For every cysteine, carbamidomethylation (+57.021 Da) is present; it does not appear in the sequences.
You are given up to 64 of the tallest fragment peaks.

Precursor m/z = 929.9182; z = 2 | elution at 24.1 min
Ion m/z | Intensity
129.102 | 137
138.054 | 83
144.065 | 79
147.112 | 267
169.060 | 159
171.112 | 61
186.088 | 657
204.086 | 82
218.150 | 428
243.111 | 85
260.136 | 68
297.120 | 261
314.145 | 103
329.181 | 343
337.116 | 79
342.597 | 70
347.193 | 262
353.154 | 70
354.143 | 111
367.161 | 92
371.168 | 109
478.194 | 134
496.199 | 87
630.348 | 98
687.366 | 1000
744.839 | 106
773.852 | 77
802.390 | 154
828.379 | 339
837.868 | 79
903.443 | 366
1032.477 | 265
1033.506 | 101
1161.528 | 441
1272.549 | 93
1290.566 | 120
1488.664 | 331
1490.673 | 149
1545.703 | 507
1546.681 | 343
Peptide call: GQQGPTEEETDGPSVEAK
Match probability: 99%
Mass error: -0.5 ppm | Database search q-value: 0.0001 | Source protein: KRR1 small subunit processome component (TGGT1_262070, A0A125YI23) | Location: 8-25
Peaks accounted for: 129.102 is y1-18; 147.112 is y1; 169.060 is b2-17; 186.088 is b2; 218.150 is y2; 297.120 is b3-17; 314.145 is b3; 329.181 is y3-18; 347.193 is y3; 353.154 is b4-18; 354.143 is b4-17; 371.168 is b4; 630.348 is y6; 687.366 is y7; 744.839 is y14^2+; 802.390 is y8; 828.379 is y16-18^2+; 903.443 is y9; 1032.477 is y10; 1161.528 is y11; 1272.549 is y12-18; 1290.566 is y12; 1488.664 is y14; 1545.703 is y15

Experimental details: Organism: Toxoplasma gondii GT1. The proteins were cleaved with trypsin. Tandem mass spectra were obtained on Q Exactive Plus.